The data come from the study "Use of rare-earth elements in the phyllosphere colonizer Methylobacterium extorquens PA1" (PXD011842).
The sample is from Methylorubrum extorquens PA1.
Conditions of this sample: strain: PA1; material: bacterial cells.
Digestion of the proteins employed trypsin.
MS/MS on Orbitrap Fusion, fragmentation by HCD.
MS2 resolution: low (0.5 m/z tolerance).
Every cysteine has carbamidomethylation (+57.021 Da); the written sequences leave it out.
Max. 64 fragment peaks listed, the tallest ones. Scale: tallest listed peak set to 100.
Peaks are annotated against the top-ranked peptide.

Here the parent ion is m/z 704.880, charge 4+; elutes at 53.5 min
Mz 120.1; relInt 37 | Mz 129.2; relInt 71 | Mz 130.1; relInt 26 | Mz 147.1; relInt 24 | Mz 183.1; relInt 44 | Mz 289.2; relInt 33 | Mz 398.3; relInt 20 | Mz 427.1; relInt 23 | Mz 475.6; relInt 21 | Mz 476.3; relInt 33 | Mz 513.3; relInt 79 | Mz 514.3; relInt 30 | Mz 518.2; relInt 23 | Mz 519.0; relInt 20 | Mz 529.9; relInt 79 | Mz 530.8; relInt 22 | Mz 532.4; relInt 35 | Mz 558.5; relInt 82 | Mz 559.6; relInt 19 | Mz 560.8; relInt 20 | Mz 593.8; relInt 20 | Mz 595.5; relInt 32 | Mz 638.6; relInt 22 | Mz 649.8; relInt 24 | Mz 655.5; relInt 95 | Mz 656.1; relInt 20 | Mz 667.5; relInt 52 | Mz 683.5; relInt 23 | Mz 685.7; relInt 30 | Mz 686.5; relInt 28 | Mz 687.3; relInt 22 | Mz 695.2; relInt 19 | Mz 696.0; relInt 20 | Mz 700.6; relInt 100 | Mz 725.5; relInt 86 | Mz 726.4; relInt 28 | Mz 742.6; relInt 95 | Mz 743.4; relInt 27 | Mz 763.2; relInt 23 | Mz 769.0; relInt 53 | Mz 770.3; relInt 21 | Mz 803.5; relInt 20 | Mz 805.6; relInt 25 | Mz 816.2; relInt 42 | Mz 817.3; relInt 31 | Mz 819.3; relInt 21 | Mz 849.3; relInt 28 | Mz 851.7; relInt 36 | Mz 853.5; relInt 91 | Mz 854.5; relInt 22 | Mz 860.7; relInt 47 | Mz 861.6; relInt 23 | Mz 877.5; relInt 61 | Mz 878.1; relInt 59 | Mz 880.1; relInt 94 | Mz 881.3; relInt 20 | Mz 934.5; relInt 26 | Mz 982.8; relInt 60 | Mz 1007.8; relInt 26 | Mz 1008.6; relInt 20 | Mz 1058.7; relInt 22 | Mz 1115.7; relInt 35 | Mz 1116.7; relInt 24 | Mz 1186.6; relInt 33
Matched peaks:
120.1  imm(F)
129.2  b2
147.1  y1
289.2  y3
398.3  b4
513.3  b5
514.3  b5 M+1
529.9  y11++
532.4  b10++
558.5  y12++
655.5  y20+++
667.5  y14++
700.6  prec-H2O++++
725.5  b7
726.4  b7 M+1
742.6  b14++
769.0  y23+++
803.5  y8
805.6  y16++
816.2  b15++
849.3  y17++
851.7  b16++
853.5  b8
854.5  b8 M+1
860.7  y9
861.6  y9 M+1
877.5  y18++
880.1  b17++
934.5  y19++
982.8  y20++
1007.8  b20++
1058.7  y11
1115.7  y12
1116.7  y12 M+1
1186.6  y13
Peptide: AGLRDPDKPIGSYLFAGPTGVGKTEAAK
Confidence: 99%
Modifications: none
Matched intensity: 70%
Bond coverage: 17 of 27
Protein match: ATP-dependent Clp protease ATP-binding subunit ClpA (clpA, A0A1S1P5W2)
Position in protein: 493-520
Species: Methylorubrum extorquens
Observed mass: 2815.491 Da
Residues the ladder does not order: A1-G2, L3-R4, P6-D7, Y13-L14, P18-T19, V21-E25